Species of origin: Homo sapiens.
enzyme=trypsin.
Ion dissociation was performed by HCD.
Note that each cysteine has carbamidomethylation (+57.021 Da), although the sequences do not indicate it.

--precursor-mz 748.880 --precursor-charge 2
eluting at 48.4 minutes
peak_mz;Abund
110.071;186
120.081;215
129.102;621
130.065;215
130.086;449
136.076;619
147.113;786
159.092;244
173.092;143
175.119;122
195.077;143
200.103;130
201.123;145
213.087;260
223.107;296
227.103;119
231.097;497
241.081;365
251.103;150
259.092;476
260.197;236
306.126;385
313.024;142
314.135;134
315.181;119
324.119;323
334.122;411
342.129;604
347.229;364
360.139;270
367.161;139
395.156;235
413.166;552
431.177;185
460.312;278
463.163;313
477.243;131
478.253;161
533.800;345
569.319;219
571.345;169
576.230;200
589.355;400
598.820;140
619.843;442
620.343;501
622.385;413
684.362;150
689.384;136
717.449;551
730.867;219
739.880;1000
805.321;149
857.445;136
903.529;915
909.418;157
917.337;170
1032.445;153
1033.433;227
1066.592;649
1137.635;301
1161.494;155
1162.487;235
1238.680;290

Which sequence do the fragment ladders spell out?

The neutral mass of the precursor (m/z 748.880, 2+) is 1495.745 Da.

Series: y; read from: C-terminus; start: water plus a proton (19.018):
y1 147.113: +128.095 = K
y2 260.197: +113.084 = L/I
y3 347.229: +87.032 = S
y4 460.312: +113.083 = L/I
y5 589.355: +129.043 = E
y6 717.449: +128.094 = K
y7 903.529: +186.080 = W
y8 1066.592: +163.063 = Y
y9 1137.635: +71.043 = A
y10 1238.680: +101.045 = T
Difference between MH+ and the last y ion: 258.07 = perhaps E + E

Stepping through the b ions from the N-terminus, beginning from a proton (1.007):
b2 259.092: +258.085 = perhaps E + E
b3 360.139: +101.047 = T
b4 431.177: +71.038 = A

These singly charged ions give only part of the sequence: {258.085}TAYWKELSLK. L = Leu or Ile.

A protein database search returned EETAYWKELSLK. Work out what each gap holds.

The gap of 258.085 is EE, calculated 258.085.
Calculated mass 1495.756 Da; observed 1495.745 Da.

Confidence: good
Peaks accounted for: 147.11 is y1 +K, 260.20 is y2 +L, 347.23 is y3 +S, 460.31 is y4 +L, 589.36 is y5 +E, 717.45 is y6 +K, 903.53 is y7 +W, 1066.59 is y8 +Y, 533.80 is y8++, 1137.64 is y9 +A, 569.32 is y9++, 1238.68 is y10 +T, 619.84 is y10++, 684.36 is y11++ +E, 259.09 is b2 +EE, 360.14 is b3 +T, 431.18 is b4 +A, 129.10 is y1-H2O, 130.09 is y1-NH3, 571.35 is y5-H2O, 241.08 is b2-H2O, 342.13 is b3-H2O, 413.17 is b4-H2O, 576.23 is b5-H2O, 231.10 is a2, 739.88 is parent-H2O++, 173.09 is internal TA, 201.12 is internal LS, 315.18 is internal WK, 136.08 is immonium Y, 159.09 is immonium W, 620.34 is y10++ M+1